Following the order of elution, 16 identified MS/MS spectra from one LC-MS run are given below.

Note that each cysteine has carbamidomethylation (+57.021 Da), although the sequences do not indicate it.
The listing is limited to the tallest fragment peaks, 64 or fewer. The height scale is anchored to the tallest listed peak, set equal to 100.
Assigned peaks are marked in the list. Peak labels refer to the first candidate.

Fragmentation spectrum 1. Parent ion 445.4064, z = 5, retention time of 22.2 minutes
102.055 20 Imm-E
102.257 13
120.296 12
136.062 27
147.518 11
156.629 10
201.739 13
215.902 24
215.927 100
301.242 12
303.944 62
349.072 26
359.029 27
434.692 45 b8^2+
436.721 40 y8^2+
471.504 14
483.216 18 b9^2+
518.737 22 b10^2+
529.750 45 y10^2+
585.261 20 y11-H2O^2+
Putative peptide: KDEHESAAPAEGEGGSDRQPR, 90%
Mass error: +0.4 ppm
Matched intensity: 37%
Bond coverage: 5 of 20
Protein match: Telomeric repeat-binding factor 2 (Terf2, O35144)
Organism: Mus musculus

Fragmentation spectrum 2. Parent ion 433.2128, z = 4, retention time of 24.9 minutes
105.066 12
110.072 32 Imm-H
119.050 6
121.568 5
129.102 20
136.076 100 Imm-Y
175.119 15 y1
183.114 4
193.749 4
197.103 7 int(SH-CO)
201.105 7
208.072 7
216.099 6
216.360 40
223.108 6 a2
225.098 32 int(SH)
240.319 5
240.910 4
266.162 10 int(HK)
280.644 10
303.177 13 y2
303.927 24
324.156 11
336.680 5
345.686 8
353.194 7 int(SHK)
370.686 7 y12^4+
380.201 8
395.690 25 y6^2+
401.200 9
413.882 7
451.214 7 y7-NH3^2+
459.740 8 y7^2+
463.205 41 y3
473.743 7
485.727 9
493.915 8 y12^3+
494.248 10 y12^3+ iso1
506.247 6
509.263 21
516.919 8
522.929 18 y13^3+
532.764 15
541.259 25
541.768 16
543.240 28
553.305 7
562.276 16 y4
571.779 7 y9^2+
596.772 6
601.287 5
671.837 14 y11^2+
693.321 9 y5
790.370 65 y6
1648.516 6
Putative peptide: YSHTVSHKPMVCQR, 99%
Mass error: +1.9 ppm
Matched intensity: 56%
Bond coverage: 11 of 13
Protein match: UPF0461 protein C5orf24 homolog (Q80X32)
Organism: Mus musculus

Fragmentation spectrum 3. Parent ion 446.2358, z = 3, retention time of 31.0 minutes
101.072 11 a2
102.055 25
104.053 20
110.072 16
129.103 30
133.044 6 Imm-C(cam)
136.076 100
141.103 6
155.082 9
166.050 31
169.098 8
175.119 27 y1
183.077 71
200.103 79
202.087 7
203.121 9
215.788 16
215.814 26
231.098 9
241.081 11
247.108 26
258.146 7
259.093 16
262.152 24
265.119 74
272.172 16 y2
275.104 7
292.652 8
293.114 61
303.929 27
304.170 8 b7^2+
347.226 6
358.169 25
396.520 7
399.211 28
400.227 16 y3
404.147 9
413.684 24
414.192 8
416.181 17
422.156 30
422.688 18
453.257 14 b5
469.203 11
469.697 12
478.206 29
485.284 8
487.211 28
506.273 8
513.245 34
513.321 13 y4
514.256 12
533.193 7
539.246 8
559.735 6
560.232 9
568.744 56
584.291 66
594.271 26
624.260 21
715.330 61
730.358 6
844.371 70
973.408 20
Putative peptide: GARPAPGGCIQPR, 90%
Mass error: +1.9 ppm
Matched intensity: 7%
Bond coverage: 6 of 12
Protein match: Calcium/calmodulin-dependent protein kinase kinase 2 (Camkk2, Q8C078)
Organism: Mus musculus
Likely interfering peptide: AQYEEMANHSR, charge 3, m/z 445.86; its peaks: b2 at 200.103, y2 at 262.152, y3 at 399.211, y5 at 584.291, y6 at 715.330, y7 at 844.371

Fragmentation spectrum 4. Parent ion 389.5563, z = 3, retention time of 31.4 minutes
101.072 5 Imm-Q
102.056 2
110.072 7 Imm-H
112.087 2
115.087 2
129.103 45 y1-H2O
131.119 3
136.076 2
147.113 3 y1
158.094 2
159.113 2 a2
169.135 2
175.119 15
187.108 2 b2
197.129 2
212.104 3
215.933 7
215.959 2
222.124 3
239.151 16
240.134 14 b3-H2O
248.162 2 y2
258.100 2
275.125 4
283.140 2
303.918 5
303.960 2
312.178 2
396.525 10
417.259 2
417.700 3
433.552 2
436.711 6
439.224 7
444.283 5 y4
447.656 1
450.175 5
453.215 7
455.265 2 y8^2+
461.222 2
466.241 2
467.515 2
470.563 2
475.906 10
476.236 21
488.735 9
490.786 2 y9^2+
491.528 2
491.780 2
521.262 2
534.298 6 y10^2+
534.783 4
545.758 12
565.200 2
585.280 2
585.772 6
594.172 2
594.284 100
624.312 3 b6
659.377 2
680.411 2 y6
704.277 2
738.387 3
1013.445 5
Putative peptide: VSATQHVPVTK, 90%
Mass error: +1.3 ppm
Matched intensity: 24%
Bond coverage: 8 of 10
Protein match: Complement decay-accelerating factor, GPI-anchored (Cd55, Q61475)
Organism: Mus musculus

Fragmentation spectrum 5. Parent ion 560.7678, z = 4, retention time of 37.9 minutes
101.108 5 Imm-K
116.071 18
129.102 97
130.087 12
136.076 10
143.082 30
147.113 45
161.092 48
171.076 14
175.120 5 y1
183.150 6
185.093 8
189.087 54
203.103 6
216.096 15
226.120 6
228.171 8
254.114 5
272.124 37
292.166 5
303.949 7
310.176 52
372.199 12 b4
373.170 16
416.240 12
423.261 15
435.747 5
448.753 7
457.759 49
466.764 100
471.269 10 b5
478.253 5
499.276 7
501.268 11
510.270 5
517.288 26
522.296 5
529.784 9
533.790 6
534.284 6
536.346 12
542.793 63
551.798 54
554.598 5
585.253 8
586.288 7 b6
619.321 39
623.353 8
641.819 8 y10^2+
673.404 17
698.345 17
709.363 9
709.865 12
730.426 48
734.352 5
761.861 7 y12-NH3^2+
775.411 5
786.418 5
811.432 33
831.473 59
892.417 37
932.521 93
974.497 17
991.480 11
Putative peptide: RSAGVDDQENWHEGKENIR, 90%
Mass error: +2.4 ppm
Matched intensity: 4%
Bond coverage: 5 of 18
Protein match: Cytosol aminopeptidase (Lap3, Q9CPY7)
Organism: Mus musculus
Likely interfering peptide: STTTGHLIYK, charge 2, m/z 560.80; its peaks: y1 at 147.113, b2 at 189.087, y2 at 310.176, y3 at 423.261, y4 at 536.346, y5 at 673.404, b7 at 698.345, y6 at 730.426, b8 at 811.432, y7 at 831.473, y8 at 932.521, b9 at 974.497

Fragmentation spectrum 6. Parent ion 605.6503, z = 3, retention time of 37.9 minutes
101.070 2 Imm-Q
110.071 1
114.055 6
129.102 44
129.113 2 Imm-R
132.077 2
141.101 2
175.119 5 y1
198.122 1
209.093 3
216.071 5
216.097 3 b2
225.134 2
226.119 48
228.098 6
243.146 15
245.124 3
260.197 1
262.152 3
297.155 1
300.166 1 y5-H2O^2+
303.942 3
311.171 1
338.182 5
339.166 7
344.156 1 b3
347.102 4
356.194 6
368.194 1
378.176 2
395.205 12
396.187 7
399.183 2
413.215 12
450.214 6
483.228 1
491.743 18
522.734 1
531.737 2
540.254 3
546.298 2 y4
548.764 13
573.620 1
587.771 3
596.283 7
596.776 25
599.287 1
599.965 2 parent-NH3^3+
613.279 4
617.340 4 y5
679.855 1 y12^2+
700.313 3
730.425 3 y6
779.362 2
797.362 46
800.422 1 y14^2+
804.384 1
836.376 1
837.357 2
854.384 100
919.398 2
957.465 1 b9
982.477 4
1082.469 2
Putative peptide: SQQLKDEGAQLAENKR, 90%
Mass error: +0.5 ppm
Matched intensity: 6%
Bond coverage: 8 of 15
Protein match: Tetratricopeptide repeat protein 33 (Ttc33, Q9D6K7)
Organism: Mus musculus

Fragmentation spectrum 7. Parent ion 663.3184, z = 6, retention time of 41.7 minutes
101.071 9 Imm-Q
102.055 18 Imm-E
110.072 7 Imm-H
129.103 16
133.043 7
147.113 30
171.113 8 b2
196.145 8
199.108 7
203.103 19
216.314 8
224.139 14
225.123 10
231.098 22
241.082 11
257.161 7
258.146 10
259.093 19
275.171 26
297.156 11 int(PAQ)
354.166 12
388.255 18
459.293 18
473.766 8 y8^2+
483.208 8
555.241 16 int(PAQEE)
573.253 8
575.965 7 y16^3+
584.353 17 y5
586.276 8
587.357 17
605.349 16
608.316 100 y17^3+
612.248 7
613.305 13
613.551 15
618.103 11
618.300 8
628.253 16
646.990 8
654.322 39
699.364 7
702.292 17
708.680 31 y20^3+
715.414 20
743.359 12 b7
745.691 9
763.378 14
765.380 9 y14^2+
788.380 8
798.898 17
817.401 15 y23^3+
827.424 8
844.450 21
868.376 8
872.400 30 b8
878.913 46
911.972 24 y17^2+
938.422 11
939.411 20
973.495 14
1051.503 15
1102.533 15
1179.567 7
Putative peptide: AVKEDEAEPAQEEVPTQGEDPPVHSSNSAPQHPKPSR, 90%
Mass error: -0.3 ppm
Matched intensity: 32%
Bond coverage: 10 of 36
Protein match: Myosin XVB (Myo15b, I7HPW8)
Organism: Mus musculus

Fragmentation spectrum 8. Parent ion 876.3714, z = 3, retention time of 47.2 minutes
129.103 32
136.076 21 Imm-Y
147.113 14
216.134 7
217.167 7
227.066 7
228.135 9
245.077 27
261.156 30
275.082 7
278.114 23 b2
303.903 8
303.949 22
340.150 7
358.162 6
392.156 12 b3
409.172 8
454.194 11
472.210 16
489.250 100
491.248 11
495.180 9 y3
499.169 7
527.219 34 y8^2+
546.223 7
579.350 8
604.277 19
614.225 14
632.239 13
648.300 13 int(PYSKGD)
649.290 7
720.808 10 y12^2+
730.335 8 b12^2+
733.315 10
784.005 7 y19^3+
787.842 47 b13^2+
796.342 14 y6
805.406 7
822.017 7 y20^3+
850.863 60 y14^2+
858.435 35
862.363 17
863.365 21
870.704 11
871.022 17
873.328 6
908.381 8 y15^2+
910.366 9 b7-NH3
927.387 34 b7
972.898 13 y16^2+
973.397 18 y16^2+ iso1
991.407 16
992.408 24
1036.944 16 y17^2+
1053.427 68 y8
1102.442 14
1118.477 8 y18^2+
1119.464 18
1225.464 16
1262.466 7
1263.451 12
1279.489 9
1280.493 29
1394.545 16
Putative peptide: YNNYKEDPYSKGDPCSTICCR, 99%
Mass error: +1.4 ppm
Matched intensity: 39%
Bond coverage: 12 of 20
Protein match: Phospholipase B-like 1 (Plbd1, Q8VCI0)
Organism: Mus musculus
Likely interfering peptide: EDLNCQEEEDPMNK, charge 2, m/z 875.85; its peaks: y1 at 147.113, b2 at 245.077, y2 at 261.156, b3 at 358.162, y4 at 489.250, y5 at 604.277, b5 at 632.239, y6 at 733.315, y7 at 862.363, y8 at 991.407, y9 at 1119.464, y10 at 1279.489

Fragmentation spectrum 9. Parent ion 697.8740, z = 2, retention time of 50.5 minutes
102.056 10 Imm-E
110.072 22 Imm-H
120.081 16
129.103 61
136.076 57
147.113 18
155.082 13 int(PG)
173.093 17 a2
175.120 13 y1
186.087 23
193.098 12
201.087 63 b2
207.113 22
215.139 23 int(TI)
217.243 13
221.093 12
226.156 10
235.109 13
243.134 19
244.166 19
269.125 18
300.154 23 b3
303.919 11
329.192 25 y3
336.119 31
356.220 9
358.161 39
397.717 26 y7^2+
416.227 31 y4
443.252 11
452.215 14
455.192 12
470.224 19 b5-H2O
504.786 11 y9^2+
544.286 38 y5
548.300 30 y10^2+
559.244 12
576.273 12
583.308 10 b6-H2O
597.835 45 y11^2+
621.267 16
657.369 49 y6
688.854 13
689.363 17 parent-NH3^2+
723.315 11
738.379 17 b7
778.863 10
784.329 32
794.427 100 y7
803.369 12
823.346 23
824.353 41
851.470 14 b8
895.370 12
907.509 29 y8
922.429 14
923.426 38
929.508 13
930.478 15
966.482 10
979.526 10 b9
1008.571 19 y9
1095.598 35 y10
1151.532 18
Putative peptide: AEVSTIHLQSPGR, 99%
Mass error: +1.5 ppm
Matched intensity: 49%
Bond coverage: 10 of 12
Protein match: Synemin (Synm, Q70IV5)
Organism: Mus musculus

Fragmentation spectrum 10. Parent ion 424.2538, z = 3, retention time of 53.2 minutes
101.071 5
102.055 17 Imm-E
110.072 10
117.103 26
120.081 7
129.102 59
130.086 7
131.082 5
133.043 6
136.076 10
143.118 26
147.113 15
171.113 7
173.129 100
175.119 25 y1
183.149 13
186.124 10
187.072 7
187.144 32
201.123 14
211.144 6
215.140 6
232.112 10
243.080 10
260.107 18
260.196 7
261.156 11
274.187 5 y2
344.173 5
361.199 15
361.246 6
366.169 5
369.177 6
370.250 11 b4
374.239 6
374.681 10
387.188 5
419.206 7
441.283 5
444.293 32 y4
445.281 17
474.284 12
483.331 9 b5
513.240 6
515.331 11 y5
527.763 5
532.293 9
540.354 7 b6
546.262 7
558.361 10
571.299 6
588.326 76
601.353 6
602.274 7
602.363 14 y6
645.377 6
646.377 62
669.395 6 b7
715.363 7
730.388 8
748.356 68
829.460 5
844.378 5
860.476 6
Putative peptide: KAAVLGESAGLVR, 90%
Mass error: -0.7 ppm
Matched intensity: 14%
Bond coverage: 8 of 12
Protein match: Inter-alpha-trypsin inhibitor heavy chain H1 (Itih1, Q61702)
Organism: Mus musculus

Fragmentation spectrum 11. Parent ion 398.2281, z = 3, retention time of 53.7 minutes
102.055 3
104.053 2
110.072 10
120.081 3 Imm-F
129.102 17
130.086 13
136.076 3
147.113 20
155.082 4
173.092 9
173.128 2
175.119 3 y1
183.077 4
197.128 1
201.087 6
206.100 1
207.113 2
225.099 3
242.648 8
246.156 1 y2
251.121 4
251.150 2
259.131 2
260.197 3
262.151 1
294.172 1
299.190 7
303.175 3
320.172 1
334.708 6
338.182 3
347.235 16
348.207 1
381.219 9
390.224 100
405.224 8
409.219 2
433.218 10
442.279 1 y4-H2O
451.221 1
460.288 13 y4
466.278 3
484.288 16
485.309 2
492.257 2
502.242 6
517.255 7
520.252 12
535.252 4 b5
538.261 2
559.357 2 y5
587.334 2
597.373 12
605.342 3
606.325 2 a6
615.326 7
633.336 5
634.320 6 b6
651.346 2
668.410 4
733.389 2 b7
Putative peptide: KFSGDVVLTAR, 90%
Mass error: +1.1 ppm
Matched intensity: 9%
Bond coverage: 5 of 10

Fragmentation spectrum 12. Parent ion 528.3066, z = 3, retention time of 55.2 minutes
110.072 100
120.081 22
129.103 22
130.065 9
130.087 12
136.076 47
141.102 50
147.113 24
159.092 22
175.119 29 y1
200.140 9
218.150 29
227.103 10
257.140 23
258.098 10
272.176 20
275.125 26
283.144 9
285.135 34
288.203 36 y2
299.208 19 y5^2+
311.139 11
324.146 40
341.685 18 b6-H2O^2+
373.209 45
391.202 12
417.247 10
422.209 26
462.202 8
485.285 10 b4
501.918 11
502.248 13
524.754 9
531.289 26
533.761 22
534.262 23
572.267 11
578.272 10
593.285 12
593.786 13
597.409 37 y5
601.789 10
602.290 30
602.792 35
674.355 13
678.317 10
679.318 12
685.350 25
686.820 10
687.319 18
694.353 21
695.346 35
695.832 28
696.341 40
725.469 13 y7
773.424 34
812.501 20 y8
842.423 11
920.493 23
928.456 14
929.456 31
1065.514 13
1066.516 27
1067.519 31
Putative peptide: RLSQQSASGAPVLLR, 90%
Mass error: +1.8 ppm
Matched intensity: 13%
Bond coverage: 6 of 14
Protein match: Persulfide dioxygenase ETHE1, mitochondrial (Ethe1, Q9DCM0)
Organism: Mus musculus
Likely interfering peptide: HFVGMLPEK, charge 2, m/z 529.28; its peaks: y1 at 147.113, b2 at 285.135, y3 at 373.209, b5 at 572.267, y6 at 674.355, b6 at 685.350, y7 at 773.424, y8 at 920.493

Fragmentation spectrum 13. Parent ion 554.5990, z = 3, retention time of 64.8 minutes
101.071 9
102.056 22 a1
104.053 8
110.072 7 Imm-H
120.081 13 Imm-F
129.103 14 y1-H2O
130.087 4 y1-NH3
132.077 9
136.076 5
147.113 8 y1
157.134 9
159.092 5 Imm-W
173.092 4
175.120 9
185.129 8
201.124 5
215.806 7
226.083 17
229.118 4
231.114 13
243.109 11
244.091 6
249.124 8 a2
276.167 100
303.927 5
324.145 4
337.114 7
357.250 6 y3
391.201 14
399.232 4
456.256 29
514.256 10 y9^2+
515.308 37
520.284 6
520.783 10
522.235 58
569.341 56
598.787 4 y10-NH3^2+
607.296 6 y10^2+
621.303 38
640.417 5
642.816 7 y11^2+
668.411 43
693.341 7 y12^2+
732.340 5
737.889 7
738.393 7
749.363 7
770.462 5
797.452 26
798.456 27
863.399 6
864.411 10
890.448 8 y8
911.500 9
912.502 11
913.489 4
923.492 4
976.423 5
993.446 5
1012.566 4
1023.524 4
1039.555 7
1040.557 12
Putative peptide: EFTAWHSDTETPLK, 90%
Mass error: +1.1 ppm
Matched intensity: 15%
Bond coverage: 7 of 13
Protein match: Tripartite motif-containing protein 16 (Trim16, Q99PP9)
Organism: Mus musculus
Likely interfering peptide: IRADIVENQVMDTR, charge 3, m/z 553.95; its peaks: y1 at 175.120, y2 at 276.167, b4 at 456.256, y4 at 522.235, b5 at 569.341, y5 at 621.303, b6 at 668.411, y6 at 749.363, b7 at 797.452, b8 at 911.500, b9 at 1039.555

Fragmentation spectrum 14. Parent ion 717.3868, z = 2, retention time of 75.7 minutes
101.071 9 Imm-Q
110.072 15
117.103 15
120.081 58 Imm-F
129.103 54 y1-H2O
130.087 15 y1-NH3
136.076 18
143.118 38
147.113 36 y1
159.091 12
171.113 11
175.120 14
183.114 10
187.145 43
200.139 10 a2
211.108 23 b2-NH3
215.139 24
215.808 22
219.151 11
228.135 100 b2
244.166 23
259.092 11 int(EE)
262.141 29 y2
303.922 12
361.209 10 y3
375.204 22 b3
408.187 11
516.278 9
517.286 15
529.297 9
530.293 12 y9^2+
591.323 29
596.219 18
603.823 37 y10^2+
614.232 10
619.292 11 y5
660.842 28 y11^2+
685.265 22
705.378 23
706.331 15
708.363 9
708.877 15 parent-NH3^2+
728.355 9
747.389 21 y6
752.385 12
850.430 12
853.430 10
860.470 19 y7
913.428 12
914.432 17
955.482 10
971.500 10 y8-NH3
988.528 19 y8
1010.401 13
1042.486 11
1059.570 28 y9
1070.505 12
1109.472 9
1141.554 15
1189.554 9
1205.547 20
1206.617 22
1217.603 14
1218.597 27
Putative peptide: LNFAQLKEEVDK, 99%
Mass error: +2.0 ppm
Matched intensity: 46%
Bond coverage: 10 of 11
Protein match: Medium-chain acyl-CoA ligase ACSF2, mitochondrial (Acsf2, Q8VCW8)
Organism: Mus musculus

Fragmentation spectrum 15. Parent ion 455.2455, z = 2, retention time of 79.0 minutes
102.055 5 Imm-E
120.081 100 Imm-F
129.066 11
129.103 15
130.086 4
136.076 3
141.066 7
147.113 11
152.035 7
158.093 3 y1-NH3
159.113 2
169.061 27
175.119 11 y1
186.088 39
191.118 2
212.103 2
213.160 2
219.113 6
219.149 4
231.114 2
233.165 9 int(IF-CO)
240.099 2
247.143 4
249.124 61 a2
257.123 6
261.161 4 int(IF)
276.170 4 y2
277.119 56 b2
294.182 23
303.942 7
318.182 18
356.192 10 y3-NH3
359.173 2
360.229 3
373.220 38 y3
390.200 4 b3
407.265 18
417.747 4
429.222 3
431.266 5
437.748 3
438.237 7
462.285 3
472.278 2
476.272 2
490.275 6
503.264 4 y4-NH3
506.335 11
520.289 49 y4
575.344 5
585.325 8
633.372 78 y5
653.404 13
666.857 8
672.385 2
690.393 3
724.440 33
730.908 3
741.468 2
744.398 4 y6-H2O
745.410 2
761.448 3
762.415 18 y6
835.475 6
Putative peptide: FEIFPTR, 99%
Mass error: +0.9 ppm
Matched intensity: 56%
Bond coverage: 6 of 6
Protein match: Protein-glutamine gamma-glutamyltransferase E (Tgm3, Q08189)
Organism: Mus musculus
Likely interfering peptide: GQAFVIFK, charge 2, m/z 455.26; its peaks: y1 at 147.113, b2 at 186.088, b3 at 257.123, y2 at 294.182, y3 at 407.265, y4 at 506.335, y5 at 653.404, y6 at 724.440

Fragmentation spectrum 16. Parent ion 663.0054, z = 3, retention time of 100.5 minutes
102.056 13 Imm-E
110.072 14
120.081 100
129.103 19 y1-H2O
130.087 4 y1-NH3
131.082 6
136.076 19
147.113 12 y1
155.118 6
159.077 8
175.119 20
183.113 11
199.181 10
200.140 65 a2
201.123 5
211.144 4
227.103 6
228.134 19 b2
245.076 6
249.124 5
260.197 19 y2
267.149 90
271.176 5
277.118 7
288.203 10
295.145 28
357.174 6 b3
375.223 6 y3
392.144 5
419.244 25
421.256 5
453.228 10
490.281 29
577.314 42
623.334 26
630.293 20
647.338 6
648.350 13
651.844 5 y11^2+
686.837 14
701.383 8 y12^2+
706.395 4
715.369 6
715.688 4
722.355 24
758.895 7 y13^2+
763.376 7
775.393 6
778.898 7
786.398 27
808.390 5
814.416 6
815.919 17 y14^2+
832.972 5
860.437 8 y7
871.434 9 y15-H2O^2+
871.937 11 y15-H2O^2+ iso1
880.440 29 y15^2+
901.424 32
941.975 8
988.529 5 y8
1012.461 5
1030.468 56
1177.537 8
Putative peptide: NLENDVNSLKDQLEDLK, 99%
Mass error: +1.9 ppm
Matched intensity: 25%
Bond coverage: 10 of 16
Protein match: Rho-associated protein kinase 2 (Rock2, P70336)
Organism: Mus musculus

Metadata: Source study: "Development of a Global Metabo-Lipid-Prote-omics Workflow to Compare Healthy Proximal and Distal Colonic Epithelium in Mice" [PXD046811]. Organism: Mus musculus. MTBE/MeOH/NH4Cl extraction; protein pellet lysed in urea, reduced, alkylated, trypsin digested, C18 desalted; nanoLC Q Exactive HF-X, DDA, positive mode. Conditions of this sample: genotype: wild type; health: healthy. The protease here was trypsin. Instrument = Q Exactive HF-X; fragmentation = HCD.